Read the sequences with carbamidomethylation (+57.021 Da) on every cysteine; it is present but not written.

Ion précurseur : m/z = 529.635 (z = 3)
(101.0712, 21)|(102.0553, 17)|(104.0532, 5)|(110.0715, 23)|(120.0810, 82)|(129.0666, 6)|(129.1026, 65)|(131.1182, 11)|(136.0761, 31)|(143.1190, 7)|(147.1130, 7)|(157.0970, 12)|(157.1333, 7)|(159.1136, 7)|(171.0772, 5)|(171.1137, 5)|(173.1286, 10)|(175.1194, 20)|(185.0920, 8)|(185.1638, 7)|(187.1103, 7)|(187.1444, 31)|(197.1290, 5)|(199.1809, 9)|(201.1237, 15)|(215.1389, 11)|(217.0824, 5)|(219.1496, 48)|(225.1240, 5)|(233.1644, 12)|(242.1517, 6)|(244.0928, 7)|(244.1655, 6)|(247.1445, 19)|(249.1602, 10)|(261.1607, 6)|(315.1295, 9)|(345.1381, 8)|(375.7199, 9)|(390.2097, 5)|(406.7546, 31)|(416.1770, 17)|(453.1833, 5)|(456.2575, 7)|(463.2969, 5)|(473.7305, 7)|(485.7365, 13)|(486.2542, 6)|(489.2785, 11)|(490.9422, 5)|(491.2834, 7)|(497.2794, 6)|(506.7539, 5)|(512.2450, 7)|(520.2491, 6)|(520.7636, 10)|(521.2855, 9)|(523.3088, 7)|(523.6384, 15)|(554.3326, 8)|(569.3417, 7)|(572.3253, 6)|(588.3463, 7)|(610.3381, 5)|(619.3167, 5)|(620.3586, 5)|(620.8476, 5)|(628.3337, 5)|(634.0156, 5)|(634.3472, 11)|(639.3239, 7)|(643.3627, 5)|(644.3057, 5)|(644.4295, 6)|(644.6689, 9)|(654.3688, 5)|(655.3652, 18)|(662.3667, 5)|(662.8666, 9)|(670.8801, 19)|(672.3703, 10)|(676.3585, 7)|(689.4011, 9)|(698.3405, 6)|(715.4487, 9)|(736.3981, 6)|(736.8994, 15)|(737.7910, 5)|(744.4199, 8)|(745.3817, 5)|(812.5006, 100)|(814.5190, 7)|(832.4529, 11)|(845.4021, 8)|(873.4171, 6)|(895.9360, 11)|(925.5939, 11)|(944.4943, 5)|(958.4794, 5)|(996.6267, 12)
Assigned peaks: 101.07 = Imm-Q, 120.08 = Imm-F, 175.12 = y(1), 219.15 = a(2), 247.14 = b(2), 315.13 = DQA internal, 406.75 = y(7)^2+, 416.18 = TDQA internal, 463.30 = y(8)^2+, 523.64 = parent-H2O^3+, 554.33 = y(10)-NH3^2+, 620.36 = y(11)^2+, 644.31 = b(6)-H2O, 662.37 = y(12)-NH3^2+, 662.87 = y(12)-NH3^2+ iso1, 670.88 = y(12)^2+, 715.45 = y(6), 744.42 = y(13)^2+, 812.50 = y(7), 925.59 = y(8), 996.63 = y(9)
Putative peptide: VFTDQALPADLIKR (prob. 99%)
Mods: none
Elemental formula: C72H119N19O21
Backbone bonds with an ion: 8 of 13
Neutral mass: 1585.883 Da
Specificity: one end was not made by the enzyme

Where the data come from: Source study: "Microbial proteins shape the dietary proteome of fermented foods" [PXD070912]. Experimental condition: material: tempeh; extract: SDS lysate, S-Trap tryptic peptides. Peptides were produced with trypsin as the protease. These are HCD spectra acquired on Orbitrap Exploris 480.